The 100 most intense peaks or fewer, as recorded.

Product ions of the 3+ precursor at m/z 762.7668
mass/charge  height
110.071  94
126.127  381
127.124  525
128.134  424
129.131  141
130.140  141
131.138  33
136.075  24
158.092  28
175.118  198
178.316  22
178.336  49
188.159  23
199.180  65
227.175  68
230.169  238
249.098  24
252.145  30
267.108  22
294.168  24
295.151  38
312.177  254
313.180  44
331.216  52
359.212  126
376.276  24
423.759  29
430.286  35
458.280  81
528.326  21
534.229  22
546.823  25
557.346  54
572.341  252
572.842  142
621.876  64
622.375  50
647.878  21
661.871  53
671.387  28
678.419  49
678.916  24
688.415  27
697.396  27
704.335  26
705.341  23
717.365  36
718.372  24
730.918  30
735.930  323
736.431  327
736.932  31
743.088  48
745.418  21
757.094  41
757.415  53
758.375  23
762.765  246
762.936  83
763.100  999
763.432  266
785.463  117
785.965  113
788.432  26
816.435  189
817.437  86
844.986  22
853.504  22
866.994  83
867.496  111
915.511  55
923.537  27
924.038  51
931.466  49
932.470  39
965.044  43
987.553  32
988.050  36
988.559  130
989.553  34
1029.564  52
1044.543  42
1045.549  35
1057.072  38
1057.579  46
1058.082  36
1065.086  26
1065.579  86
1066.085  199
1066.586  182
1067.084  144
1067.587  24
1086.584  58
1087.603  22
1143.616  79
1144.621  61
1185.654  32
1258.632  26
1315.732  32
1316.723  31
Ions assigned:
y1 +R: 175.118
y2 +H: 312.177
y5 +YIE: 717.365
y6 +V: 816.435
y7 +D: 931.466
y8 +L: 1044.543
y9 +V: 1143.616
y10 +D: 1258.632
b1 +(tmt)-E: 359.212
b2 +V: 458.280
b3 +V: 557.346
b4 +N: 671.387
b6 2+ +K(tmt)D: 572.341
b7 2+ +V: 621.876
b8 2+ +L: 678.419
b9 2+ +D: 735.930
b10 2+ +V: 785.463
b11 2+ +Y: 866.994
b12 2+ +I: 923.537
y1-NH3: 158.092
y2-H2O: 294.168
y2-NH3: 295.151
a1: 331.216
a2: 430.286
prec-NH3 3+: 757.094
prec 3+: 762.765
internal EH-H2O: 249.098
internal EH: 267.108
imm H: 110.071
imm Y: 136.075
cleaved tag: 230.169
reporter: 126.127
reporter: 127.124
reporter: 128.134
reporter: 129.131
reporter: 130.140
reporter: 131.138
y2 13C: 313.180
b6 2+ 13C: 572.842
b7 2+ 13C: 622.375
b8 2+ 13C: 678.916
y5 13C: 718.372
b9 2+ 13C: 736.431
b9 2+ 13C2: 736.932
b10 2+ 13C: 785.965
y6 13C: 817.437
b11 2+ 13C: 867.496
b12 2+ 13C: 924.038
y7 13C: 932.470
y8 13C: 1045.549
y9 13C: 1144.621
Best match: (tmt)-EVVNK(tmt)DVLDVYIEHR (confident, 99%)
Mods: a TMT 6/10/11-plex tag on the N-terminus and a TMT 6/10/11-plex tag on K5
Elemental formula: C97[13C]8H170N24[15N]2O30
Calculated mass: 2285.2785 Da
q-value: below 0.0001
Protein: DNA replication licensing factor MCM7 (MCM7, P33993)
Protein positions: 92-106

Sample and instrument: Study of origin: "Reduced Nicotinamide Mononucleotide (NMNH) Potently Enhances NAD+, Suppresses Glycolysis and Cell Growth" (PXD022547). Source organism: Homo sapiens. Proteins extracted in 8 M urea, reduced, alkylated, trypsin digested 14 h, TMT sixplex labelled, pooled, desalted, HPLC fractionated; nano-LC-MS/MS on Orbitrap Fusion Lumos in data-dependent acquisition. Sample conditions: material: cultured cells. Cleavage enzyme: trypsin. Spectra were acquired by HCD fragmentation; the instrument was Orbitrap Fusion Lumos.